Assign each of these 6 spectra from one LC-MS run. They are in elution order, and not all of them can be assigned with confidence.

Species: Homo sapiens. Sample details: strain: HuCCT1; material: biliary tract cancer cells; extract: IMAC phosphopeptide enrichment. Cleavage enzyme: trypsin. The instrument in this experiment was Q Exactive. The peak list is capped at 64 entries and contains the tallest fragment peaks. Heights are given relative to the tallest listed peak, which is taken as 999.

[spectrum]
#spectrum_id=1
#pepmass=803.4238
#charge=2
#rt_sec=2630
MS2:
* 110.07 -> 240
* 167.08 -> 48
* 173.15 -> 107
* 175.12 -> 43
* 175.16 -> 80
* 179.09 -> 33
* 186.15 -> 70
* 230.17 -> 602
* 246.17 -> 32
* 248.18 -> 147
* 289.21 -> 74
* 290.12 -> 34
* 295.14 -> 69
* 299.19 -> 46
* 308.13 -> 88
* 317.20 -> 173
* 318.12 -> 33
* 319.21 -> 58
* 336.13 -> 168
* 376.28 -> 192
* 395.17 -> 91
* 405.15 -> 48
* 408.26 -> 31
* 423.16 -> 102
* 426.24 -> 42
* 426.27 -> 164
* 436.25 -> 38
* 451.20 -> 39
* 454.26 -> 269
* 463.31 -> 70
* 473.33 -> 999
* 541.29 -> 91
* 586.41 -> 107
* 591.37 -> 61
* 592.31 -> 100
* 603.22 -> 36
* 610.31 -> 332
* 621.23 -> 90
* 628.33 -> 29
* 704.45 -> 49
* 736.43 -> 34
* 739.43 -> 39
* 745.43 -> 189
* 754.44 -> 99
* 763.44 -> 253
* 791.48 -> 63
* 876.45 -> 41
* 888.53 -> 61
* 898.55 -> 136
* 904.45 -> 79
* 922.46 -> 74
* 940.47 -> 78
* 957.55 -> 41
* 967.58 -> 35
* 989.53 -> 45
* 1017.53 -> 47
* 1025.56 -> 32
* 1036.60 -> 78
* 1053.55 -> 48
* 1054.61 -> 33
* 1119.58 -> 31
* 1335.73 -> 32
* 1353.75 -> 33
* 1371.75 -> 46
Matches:
1) (+229.16)-SHSS(+79.97)PSQIPK(+229.16) [fairly confident, 95%]
Precursor mass error: +0.1 ppm; Intensity explained: 54%; Bonds covered: 7 of 9; From protein: Inactive tyrosine-protein kinase PEAK1 (PEAK1, Q9H792); Taxon: Homo sapiens
Fragment ions: y(2) = 473.33, intact tag = 230.17, b(4)-H3PO4 = 610.31, b(2) = 454.26, immonium H = 110.07, y(1) = 376.28, b(1) = 317.20, a(2) = 426.27, y(6) = 898.55, y(3) = 586.41, parent-H3PO4(2+) = 754.44, b(3) = 541.29, a(1) = 289.21, b(7)-H3PO4 = 922.46, b(2)-H2O = 436.25, y(7)-H3PO4 = 967.58, y(8)-H3PO4 = 1054.61

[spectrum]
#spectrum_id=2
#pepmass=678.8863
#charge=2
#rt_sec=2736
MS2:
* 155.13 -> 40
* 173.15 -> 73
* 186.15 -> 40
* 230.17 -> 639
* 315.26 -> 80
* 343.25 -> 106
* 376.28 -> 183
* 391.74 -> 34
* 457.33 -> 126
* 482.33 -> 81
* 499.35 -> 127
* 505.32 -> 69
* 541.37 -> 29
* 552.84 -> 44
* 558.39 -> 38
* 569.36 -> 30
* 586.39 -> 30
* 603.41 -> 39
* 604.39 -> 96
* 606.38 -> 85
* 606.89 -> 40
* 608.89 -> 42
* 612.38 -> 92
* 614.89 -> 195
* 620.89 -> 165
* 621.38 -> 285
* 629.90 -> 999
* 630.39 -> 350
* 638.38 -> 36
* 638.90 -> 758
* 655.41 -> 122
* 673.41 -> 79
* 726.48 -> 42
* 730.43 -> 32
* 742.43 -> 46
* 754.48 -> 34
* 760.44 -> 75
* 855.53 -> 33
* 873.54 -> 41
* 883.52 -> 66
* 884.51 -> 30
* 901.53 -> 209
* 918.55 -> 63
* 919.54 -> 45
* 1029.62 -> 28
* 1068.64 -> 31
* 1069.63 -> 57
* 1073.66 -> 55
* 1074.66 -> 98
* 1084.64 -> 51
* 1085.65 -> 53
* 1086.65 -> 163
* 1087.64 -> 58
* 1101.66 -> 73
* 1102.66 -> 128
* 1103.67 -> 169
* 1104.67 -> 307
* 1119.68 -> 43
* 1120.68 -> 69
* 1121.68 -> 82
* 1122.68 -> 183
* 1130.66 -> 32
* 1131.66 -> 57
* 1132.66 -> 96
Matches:
1) (+229.16)-IRSS(+79.97)VEK(+229.16) [confident, 98%]
Precursor mass error: +0.1 ppm; Intensity explained: 37%; Bonds covered: 6 of 6; From protein: Peptidyl-prolyl cis-trans isomerase G (PPIG, Q13427); Taxon: Homo sapiens
Fragment ions: parent-H3PO4(2+) = 629.90, intact tag = 230.17, y(1) = 376.28, b(2) = 499.35, b(4)-H3PO4 = 655.41, b(1) = 343.25, y(3) = 604.39, b(2)-NH3 = 482.33, a(1) = 315.26, y(4)-H3PO4 = 673.41, y(5)-H3PO4 = 760.44, y(2) = 505.32, b(6)-H3PO4 = 883.52, a(3) = 558.39, b(5)-H3PO4 = 754.48, b(3)-NH3 = 569.36, b(3) = 586.39

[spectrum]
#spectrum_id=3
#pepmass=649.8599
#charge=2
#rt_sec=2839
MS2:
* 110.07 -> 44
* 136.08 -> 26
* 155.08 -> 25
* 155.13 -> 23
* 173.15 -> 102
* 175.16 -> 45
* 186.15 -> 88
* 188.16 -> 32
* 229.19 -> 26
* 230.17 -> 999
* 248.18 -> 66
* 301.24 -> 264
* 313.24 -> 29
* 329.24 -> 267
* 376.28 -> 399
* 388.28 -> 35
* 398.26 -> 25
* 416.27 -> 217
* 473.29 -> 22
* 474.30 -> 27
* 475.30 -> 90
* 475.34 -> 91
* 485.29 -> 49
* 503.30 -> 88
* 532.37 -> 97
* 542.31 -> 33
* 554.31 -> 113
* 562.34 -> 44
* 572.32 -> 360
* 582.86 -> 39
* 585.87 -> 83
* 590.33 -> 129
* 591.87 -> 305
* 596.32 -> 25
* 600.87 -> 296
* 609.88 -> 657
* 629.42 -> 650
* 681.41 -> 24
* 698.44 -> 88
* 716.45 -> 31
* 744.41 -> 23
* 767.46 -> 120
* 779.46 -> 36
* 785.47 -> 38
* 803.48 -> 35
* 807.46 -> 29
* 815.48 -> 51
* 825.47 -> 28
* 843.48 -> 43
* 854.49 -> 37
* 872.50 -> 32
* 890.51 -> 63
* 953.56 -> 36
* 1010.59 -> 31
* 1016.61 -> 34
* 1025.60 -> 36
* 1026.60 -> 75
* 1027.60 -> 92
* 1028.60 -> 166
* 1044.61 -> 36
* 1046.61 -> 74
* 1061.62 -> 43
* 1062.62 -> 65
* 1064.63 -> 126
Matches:
1) (+229.16)-VSSS(+79.97)PGVK(+229.16) [fairly confident, 90%]
2) (+229.16)-VSS(+79.97)SPGVK(+229.16) [doubtful, 5%]
The site of the modification is ambiguous.
Precursor mass error: +0.3 ppm; Intensity explained: 56%; Bonds covered: 7 of 7; From protein: ETS-related transcription factor Elf-1 (ELF1, P32519); Taxon: Homo sapiens
Fragment ions (top candidate): intact tag = 230.17, y(4) = 629.42, y(1) = 376.28, b(4)-H3PO4 = 572.32, parent-H3PO4(2+) = 600.87, b(1) = 329.24, a(1) = 301.24, b(2) = 416.27, y(3) = 532.37, y(2) = 475.34, a(3) = 475.30, y(5)-H3PO4 = 698.44, b(3) = 503.30, b(3)-H2O = 485.29, y(6)-H3PO4 = 785.47, a(2) = 388.28, y(7)-H3PO4 = 872.50, b(7)-H3PO4 = 825.47, b(2)-H2O = 398.26, internal PG = 155.08

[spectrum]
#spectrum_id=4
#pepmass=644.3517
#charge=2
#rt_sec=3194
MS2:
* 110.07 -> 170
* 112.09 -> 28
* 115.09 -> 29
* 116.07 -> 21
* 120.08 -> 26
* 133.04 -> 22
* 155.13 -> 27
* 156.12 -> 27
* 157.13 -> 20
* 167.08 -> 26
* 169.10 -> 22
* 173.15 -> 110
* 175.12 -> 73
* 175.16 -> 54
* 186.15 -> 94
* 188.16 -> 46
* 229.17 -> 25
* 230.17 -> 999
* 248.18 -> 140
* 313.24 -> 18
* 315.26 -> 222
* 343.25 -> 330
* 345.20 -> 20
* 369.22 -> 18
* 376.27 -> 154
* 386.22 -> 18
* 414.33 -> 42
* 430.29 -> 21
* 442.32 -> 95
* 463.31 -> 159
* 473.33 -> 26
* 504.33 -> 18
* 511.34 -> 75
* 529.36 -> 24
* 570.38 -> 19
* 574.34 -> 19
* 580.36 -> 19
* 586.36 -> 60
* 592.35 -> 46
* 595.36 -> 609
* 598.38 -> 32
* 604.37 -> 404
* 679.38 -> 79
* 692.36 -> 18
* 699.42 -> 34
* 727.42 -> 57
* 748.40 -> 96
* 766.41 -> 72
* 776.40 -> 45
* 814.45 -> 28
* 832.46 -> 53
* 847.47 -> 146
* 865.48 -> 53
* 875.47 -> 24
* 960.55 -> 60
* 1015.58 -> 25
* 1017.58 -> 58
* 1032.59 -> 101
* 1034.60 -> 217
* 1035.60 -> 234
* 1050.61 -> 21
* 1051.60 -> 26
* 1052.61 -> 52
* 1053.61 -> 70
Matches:
1) (+229.16)-LVS(+79.97)SESK(+229.16) [fairly confident, 85%]
2) (+229.16)-LVSS(+79.97)ESK(+229.16) [doubtful, 15%]
The site of the modification is ambiguous.
Precursor mass error: -0.0 ppm; Intensity explained: 53%; Bonds covered: 6 of 6; From protein: Wolframin (WFS1, O76024); Taxon: Homo sapiens
Fragment ions (top candidate): intact tag = 230.17, parent-H3PO4(2+) = 595.36, b(1) = 343.25, a(1) = 315.26, y(2) = 463.31, y(1) = 376.27, y(6)-H3PO4 = 847.47, y(5)-H3PO4 = 748.40, b(2) = 442.32, y(4) = 679.38, b(3)-H3PO4 = 511.34, b(5)-H3PO4 = 727.42, y(3) = 592.35, a(2) = 414.33, b(4)-H3PO4 = 598.38, b(6)-H3PO4 = 814.45, y(3)-H2O = 574.34

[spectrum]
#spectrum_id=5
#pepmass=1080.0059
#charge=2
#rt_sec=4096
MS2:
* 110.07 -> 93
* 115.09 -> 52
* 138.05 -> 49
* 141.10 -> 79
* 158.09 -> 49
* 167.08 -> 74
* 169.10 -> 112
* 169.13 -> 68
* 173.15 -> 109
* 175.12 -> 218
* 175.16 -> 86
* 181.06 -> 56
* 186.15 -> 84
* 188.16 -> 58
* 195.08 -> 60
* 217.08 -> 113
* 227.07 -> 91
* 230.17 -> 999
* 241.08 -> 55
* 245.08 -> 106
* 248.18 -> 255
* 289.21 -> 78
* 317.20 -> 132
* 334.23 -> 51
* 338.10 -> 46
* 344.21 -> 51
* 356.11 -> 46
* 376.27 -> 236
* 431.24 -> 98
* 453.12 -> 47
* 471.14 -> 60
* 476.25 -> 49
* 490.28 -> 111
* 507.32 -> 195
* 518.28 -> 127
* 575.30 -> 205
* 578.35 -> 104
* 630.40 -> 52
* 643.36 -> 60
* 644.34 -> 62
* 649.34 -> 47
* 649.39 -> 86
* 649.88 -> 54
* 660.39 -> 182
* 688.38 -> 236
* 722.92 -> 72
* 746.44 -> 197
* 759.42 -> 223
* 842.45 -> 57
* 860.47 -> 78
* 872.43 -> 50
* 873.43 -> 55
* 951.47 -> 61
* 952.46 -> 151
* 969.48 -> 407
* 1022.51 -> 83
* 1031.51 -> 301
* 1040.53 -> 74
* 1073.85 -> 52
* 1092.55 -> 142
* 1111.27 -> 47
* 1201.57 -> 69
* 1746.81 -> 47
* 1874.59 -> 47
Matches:
1) (+229.16)-SNSGLATYS(+79.97)PPMGPVSER [confident, 99%]
Precursor mass error: +0.2 ppm; Intensity explained: 51%; Bonds covered: 11 of 17; From protein: Neurofibromin (NF1, P21359); Taxon: Homo sapiens
Fragment ions: intact tag = 230.17, y(9) = 969.48, b(5) = 688.38, b(6) = 759.42, y(1) = 175.12, b(4) = 575.30, a(5) = 660.39, y(9)-NH3 = 952.46, b(9)-H3PO4 = 1092.55, b(1) = 317.20, b(3) = 518.28, a(3) = 490.28, b(2) = 431.24, b(7) = 860.47, a(1) = 289.21, y(11)-H3PO4 = 1201.57, y(6) = 644.34, y(9)-H2O = 951.47, b(7)-H2O = 842.45, y(8) M+1 = 873.43, y(8) = 872.43, y(1)-NH3 = 158.09

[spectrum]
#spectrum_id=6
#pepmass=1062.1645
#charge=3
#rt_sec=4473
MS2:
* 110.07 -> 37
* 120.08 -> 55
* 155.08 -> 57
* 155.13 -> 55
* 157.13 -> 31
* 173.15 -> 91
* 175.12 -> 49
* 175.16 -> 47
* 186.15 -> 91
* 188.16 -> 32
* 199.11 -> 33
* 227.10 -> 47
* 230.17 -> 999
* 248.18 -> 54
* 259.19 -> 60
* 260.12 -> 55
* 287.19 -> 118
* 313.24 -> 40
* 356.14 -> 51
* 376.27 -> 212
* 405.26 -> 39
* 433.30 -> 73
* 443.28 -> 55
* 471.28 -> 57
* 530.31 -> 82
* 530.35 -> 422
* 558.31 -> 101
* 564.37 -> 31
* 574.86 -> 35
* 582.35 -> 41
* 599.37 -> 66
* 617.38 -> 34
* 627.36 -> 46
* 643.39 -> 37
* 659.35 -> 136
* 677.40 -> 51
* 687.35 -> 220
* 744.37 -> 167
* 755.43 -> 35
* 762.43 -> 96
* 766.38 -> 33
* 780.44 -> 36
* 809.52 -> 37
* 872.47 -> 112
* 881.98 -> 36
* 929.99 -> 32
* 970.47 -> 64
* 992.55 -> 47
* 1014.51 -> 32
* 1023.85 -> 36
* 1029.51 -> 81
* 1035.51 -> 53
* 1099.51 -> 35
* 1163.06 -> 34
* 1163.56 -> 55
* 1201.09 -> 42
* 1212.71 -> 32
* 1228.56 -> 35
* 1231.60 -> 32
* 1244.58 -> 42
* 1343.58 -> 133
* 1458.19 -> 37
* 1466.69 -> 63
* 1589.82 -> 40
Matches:
1) (+229.16)-GPSSEGPEEEDGEGFSFK(+229.16)YS(+79.97)PGK(+229.16) [leaning, 65%]
2) (+229.16)-GPSSEGPEEEDGEGFS(+79.97)FK(+229.16)YSPGK(+229.16) [doubtful, 20%]
The site of the modification is ambiguous.
From protein: Matrix-remodeling-associated protein 7 (MXRA7, P84157); Taxon: Homo sapiens
Fragment ions (top candidate): intact tag = 230.17, y(3) = 530.35, b(5) = 687.35, y(1) = 376.27, b(6) = 744.37, a(5) = 659.35, b(11) = 1343.58, b(1) = 287.19, y(12)-H3PO4(2+) = 872.47, b(4) = 558.31, y(5)-H3PO4 = 762.43, a(4) = 530.31, parent-H3PO4(3+) = 1029.51, y(2) = 433.30, y(4)-H3PO4 = 599.37, b(8) = 970.47, a(1) = 259.19, internal GP = 155.08, b(3) = 471.28, immonium F = 120.08, a(3) = 443.28, b(18)(2+) M+1 = 1163.56, internal PEE = 356.14, y(8)-H3PO4(2+) = 677.40, internal PE = 227.10, b(19)(2+) = 1244.58, b(9) = 1099.51, b(10) = 1228.56, b(18)(2+) = 1163.06, internal PE-CO = 199.11, y(13)-H3PO4(2+) = 929.99